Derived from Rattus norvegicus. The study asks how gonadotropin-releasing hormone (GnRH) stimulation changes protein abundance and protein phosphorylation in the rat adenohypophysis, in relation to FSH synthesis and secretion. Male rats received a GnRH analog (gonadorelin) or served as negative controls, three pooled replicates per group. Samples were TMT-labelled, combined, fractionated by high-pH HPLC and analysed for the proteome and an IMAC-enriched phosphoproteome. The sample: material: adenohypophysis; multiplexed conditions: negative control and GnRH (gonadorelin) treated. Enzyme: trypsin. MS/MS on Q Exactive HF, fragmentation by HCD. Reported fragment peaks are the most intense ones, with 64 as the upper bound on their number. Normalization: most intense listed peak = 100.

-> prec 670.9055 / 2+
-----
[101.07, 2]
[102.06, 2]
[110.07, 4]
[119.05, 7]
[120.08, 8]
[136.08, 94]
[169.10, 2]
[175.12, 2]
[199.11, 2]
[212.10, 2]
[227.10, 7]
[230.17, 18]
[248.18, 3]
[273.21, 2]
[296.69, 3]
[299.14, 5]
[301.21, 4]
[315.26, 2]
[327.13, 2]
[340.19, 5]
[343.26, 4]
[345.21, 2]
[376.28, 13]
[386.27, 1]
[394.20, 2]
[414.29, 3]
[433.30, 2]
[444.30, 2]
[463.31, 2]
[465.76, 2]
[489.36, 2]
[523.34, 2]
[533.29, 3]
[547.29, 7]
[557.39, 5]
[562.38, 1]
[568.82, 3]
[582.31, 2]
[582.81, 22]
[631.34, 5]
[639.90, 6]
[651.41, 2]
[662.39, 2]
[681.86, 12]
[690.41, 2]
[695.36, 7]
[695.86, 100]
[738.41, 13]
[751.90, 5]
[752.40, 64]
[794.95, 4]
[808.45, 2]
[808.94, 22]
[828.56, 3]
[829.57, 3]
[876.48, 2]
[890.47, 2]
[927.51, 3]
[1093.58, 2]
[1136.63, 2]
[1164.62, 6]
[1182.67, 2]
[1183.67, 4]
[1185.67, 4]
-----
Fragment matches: {"376.28": "y1", "651.41": "y4", "927.51": "y6", "301.21": "b1", "414.29": "b2", "690.41": "b4", "876.48": "b6-H2O", "273.21": "a1", "662.39": "precursor-NH3(2+)", "102.06": "E immonium", "120.08": "F immonium", "230.17": "intact tag"}
Leading candidate: (+229.16)-AIFEGFAK(+229.16) (confidence 90%)
Modified residues: a TMT 6/10/11-plex tag on the N-terminus and a TMT 6/10/11-plex tag on K8; Molecular formula: C59[13C]8H103N11[15N]2O15; Bond coverage: 4 of 7